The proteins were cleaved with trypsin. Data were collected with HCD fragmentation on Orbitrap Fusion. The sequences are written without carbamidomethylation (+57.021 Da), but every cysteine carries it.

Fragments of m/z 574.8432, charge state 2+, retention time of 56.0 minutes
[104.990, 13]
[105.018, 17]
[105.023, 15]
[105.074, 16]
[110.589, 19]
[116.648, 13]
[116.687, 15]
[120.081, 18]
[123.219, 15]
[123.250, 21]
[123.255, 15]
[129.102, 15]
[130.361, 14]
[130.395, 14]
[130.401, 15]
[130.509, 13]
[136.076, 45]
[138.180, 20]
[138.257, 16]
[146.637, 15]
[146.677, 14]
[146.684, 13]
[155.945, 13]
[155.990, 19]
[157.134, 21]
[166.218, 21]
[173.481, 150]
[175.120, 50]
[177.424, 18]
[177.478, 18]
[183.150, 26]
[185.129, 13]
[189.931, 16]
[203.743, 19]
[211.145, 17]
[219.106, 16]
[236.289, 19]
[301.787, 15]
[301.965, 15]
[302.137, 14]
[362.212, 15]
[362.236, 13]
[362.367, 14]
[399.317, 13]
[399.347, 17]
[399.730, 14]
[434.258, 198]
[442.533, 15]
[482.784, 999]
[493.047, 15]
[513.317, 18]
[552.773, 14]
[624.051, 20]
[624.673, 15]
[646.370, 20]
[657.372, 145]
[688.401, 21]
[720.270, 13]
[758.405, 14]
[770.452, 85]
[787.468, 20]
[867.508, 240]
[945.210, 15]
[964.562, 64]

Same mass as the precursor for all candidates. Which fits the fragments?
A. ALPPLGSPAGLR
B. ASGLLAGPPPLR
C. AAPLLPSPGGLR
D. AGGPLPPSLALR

It is A, ALPPLGSPAGLR.

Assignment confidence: high, 99%
Ions assigned:
* 157.134 = a2
* 175.120 = y1
* 183.150 = internal LP-CO
* 185.129 = b2
* 211.145 = internal LP
* 434.258 = y9^2
* 482.784 = y10^2
* 513.317 = y5
* 657.372 = y7
* 770.452 = y8
* 867.508 = y9
* 964.562 = y10